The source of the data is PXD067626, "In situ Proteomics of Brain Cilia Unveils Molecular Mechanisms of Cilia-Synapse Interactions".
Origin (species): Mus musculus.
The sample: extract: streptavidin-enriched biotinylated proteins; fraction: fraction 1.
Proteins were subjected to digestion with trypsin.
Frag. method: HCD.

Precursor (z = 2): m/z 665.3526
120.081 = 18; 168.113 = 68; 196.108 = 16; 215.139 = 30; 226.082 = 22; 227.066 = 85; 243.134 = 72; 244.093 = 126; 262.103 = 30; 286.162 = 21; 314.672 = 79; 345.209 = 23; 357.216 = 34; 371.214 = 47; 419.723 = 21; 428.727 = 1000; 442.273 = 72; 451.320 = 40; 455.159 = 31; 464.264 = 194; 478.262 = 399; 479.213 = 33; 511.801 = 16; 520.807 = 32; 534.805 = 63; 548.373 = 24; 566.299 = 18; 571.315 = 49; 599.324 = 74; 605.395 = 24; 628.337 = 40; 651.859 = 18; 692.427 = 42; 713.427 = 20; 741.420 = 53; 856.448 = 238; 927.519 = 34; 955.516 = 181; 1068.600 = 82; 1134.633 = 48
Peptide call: (+304.21)-HEGLDVIEN (99%)
Modified residues: a TMTpro tag on the N-terminus | Formula: C51[13C]7H93N13[15N]2O20 | Calculated monoisotopic mass: 1328.6897 Da | Precursor mass error: +0.7 ppm | Source protein: SLIT-ROBO Rho GTPase-activating protein 3 (Srgap3, Q812A2) | Organism: Mus musculus | Observed mass: 1328.691 Da | Order not fixed by the main ion series: none
Fragment assignments: 262.103 -> y2, 442.273 -> b1, 571.315 -> b2, 628.337 -> b3, 741.420 -> b4, 371.214 -> b4++, 856.448 -> b5, 428.727 -> b5++, 955.516 -> b6, 478.262 -> b6++, 1068.600 -> b7, 534.805 -> b7++, 599.324 -> b8++, 244.093 -> y2-H2O, 419.723 -> b5-H2O++, 713.427 -> a4, 927.519 -> a6, 215.139 -> IE-CO internal, 243.134 -> IE internal